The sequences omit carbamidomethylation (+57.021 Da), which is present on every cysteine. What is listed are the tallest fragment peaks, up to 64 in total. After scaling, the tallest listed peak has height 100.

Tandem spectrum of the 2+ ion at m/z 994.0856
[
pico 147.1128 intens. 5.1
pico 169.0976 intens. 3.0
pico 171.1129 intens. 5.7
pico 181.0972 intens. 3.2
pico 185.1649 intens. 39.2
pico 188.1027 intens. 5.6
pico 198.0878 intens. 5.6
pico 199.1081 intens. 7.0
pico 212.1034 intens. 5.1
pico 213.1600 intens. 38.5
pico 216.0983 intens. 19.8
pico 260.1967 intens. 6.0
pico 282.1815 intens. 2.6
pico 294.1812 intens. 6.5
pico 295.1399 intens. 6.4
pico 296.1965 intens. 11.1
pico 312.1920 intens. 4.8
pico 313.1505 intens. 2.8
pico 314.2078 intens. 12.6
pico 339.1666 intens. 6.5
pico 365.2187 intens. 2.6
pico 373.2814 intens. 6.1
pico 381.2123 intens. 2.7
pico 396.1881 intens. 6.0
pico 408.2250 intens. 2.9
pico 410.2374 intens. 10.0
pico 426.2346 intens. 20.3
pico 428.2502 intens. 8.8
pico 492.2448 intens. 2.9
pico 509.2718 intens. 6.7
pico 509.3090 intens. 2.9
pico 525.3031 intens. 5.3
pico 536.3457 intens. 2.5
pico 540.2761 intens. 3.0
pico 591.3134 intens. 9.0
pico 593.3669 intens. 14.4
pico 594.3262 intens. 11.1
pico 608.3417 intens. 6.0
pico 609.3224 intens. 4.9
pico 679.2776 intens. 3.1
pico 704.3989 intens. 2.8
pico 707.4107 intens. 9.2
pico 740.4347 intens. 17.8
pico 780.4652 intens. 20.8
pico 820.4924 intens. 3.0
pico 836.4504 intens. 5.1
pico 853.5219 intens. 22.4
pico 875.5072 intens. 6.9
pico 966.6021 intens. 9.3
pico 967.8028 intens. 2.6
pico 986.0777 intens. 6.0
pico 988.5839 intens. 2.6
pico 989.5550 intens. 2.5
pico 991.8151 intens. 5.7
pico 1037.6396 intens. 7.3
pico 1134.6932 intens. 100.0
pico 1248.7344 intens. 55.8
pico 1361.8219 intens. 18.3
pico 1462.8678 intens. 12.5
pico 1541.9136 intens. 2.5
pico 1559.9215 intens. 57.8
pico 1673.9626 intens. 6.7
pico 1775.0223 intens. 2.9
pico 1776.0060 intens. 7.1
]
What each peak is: 147.1128 y1, 169.0976 internal PA, 171.1129 internal PT-28, 181.0972 internal PT-18, 185.1649 a2, 188.1027 internal TN-28, 198.0878 internal TN-18, 199.1081 internal PT, 212.1034 internal NP, 213.1600 b2, 216.0983 internal TN, 260.1967 y2, 282.1815 internal PAI, 294.1812 internal PTL-18, 295.1399 internal TNP-18, 296.1965 b3-18, 312.1920 internal PTL, 313.1505 internal TNP, 314.2078 b3, 373.2814 y3, 410.2374 b4-18, 426.2346 internal ITNP, 428.2502 b4, 525.3031 b5, 536.3457 y4, 593.3669 y5, 594.3262 internal PTLNPA, 608.3417 b6-18, 609.3224 b6-17, 740.4347 y6, 780.4652 y14^2+, 836.4504 b8-17, 853.5219 y7, 966.6021 y8, 1037.6396 y9, 1134.6932 y10, 1248.7344 y11, 1361.8219 y12, 1462.8678 y13, 1541.9136 y14-18, 1559.9215 y14, 1673.9626 y15, 1775.0223 y16
Proposed peptide: VITNPTLNPAIIFGYLLK (prob. 99%)
Mass error: +0.6 ppm
Intensity explained: 86%
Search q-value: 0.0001
Taxon: Synechocystis sp.
Observed mass: 1986.157 Da
Residues the ladder does not order: V1-I2

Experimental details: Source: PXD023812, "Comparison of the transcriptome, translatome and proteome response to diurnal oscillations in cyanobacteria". This sample is of Synechocystis sp. PCC 6803 substr. GT-I origin. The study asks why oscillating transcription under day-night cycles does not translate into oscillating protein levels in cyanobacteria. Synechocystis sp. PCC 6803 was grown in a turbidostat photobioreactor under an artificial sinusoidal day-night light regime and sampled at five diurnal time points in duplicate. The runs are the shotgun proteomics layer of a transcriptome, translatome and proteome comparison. Proteins were proteolysed with trypsin. Mass spectrometer Q Exactive HF, fragmentation HCD.